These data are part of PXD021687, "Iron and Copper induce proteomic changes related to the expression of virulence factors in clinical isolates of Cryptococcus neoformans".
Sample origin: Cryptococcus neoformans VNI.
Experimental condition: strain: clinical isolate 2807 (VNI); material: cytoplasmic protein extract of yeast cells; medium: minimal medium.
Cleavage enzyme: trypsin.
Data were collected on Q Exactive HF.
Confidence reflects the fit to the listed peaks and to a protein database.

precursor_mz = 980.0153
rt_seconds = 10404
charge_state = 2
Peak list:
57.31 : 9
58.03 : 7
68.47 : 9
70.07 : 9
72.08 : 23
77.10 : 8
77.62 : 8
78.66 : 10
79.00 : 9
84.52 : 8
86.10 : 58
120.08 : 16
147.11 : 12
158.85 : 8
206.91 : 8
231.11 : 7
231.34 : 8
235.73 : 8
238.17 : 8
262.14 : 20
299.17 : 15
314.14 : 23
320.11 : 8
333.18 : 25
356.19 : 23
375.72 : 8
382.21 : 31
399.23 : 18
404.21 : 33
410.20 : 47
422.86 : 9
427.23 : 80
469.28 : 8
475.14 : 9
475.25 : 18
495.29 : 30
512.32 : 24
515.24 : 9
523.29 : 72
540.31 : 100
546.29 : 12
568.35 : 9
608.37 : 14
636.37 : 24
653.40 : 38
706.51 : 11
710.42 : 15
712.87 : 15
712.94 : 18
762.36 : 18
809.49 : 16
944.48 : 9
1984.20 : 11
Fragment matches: immonium V at 72.08, immonium L/I at 86.10, y1 at 147.11, y2 at 262.14, NAI internal at 299.17, GANA internal at 314.14, y3 at 333.18, b4 at 356.19, a5 at 399.23, y4 at 404.21, b5-NH3 at 410.20, b5 at 427.23, y5 at 475.25, a6 at 512.32, b6-NH3 at 523.29, b6 at 540.31, y6 at 546.29, b7-NH3 at 636.37, b7 at 653.40, b8 at 710.42, y8 at 762.36, b9 at 809.49
Best hit: LGANAILGVSMAVSEAAAADK
Match confidence: very high, 99%
Mods: none; Monoisotopic mass: 1958.0143 Da; Precursor error: +0.9 ppm; Explained intensity: 68%; Bonds covered: 13 of 20; Organism: Cryptococcus neoformans; Observed mass: 1958.016 Da; Residues the ladder does not order: L1-N4, S10-V13, S14-E15